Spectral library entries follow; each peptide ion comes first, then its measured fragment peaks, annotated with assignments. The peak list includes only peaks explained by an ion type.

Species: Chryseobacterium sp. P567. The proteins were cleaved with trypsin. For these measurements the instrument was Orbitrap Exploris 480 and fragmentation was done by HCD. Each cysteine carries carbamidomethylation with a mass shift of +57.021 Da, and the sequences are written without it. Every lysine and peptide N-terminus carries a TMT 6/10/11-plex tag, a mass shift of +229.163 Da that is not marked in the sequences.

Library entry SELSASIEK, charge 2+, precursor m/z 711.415
1105.629(14%) "y8",1087.618(3%) "y8-H2O",1046.555(28%) "b8",1028.548(3%) "b8-H2O",1018.556(4%) "a8",976.585(28%) "y7",917.511(18%) "b7",899.503(15%) "b7-H2O",
863.502(46%) "y6",845.493(2%) "y6-H2O",804.428(37%) "b6",786.417(7%) "b6-H2O",776.474(22%) "y5",717.397(28%) "b5",705.434(37%) "y4",702.410(44%) "prec-H2O++",
699.385(5%) "b5-H2O",689.405(8%) "a5",688.414(4%) "y4-NH3",646.360(31%) "b4",628.351(4%) "b4-H2O",618.408(15%) "y3",559.328(30%) "b3",531.333(10%) "a3",
505.318(30%) "y2",487.308(2%) "y2-H2O",446.244(61%) "b2",418.249(15%) "a2",376.275(56%) "y1",317.202(20%) "b1",289.207(8%) "a1",230.170(100%) "intact tag"
Reliability: confident

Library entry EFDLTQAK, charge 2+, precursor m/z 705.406
1051.597(31%) "y7",1034.534(18%) "b7",1006.538(3%) "a7",963.496(27%) "b6",945.487(6%) "b6-H2O",935.502(5%) "a6",904.528(19%) "y6",835.438(24%) "b5",
817.429(6%) "b5-H2O",807.447(5%) "a5",789.502(49%) "y5",734.391(28%) "b4",696.893(13%) "prec-NH3++",696.401(16%) "prec-H2O++",676.419(34%) "y4",621.308(100%) "b3",
575.371(24%) "y3",558.345(6%) "y3-NH3",506.280(14%) "b2",478.285(6%) "a2",447.313(32%) "y2",376.276(37%) "y1",359.213(44%) "b1",331.218(20%) "a1",
230.170(76%) "intact tag"
Reliability: confident

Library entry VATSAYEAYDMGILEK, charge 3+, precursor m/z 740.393
1488.688(4%) "b12",1300.624(14%) "b10",1197.637(3%) "y8",1185.597(4%) "b9",1034.574(8%) "y7",1022.534(34%) "b8",1004.525(2%) "b8-H2O",994.535(2%) "a8",
951.497(38%) "b7",923.503(3%) "a7",919.549(9%) "y6",822.455(39%) "b6",794.459(4%) "a6",788.507(31%) "y5",731.487(12%) "y4",659.392(69%) "b5",
641.382(7%) "b5-H2O",631.397(4%) "a5",618.402(76%) "y3",588.355(13%) "b4",570.345(6%) "b4-H2O",505.318(60%) "y2",501.323(7%) "b3",487.308(5%) "y2-H2O",
479.178(3%) "int(EAYD)",467.160(2%) "int(YDMG)",400.276(6%) "b2",376.276(45%) "y1",364.151(5%) "int(AYE)",350.135(10%) "int(AYD)",346.140(2%) "int(AYE-H2O)",329.239(6%) "b1",
304.096(6%) "int(DMG)",302.153(2%) "int(MGI)",293.113(15%) "int(YE)",279.098(8%) "int(YD)",265.118(2%) "int(YE-CO)",251.103(2%) "int(YD-CO)",247.075(4%) "int(DM)",235.108(5%) "int(AY)",
230.170(18%) "intact tag",219.080(3%) "int(DM-CO)",207.113(7%) "int(AY-CO)",201.087(3%) "int(EA)",189.069(3%) "int(MG)",136.076(100%) "imm Y"
Reliability: confident

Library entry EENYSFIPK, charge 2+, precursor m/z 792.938
1226.659(3%) "y8",1112.546(38%) "b7",1097.617(3%) "y7",1095.516(2%) "b7-NH3",1094.536(1%) "b7-H2O",1084.551(7%) "a7",999.461(43%) "b6",983.576(3%) "y6",
981.451(12%) "b6-H2O",971.466(12%) "a6",852.393(23%) "b5",834.381(5%) "b5-H2O",824.399(2%) "a5",820.512(8%) "y5",784.425(9%) "prec-NH3++",783.931(6%) "prec-H2O++",
765.360(12%) "b4",737.367(9%) "a4",733.480(5%) "y4",602.298(14%) "b3",586.413(9%) "y3",574.304(3%) "a3",488.255(12%) "b2",473.328(100%) "y2",
460.261(5%) "a2",376.276(8%) "y1",359.213(12%) "b1",331.218(6%) "a1",230.170(27%) "intact tag",136.076(1%) "imm Y",120.081(5%) "imm F"
Reliability: confident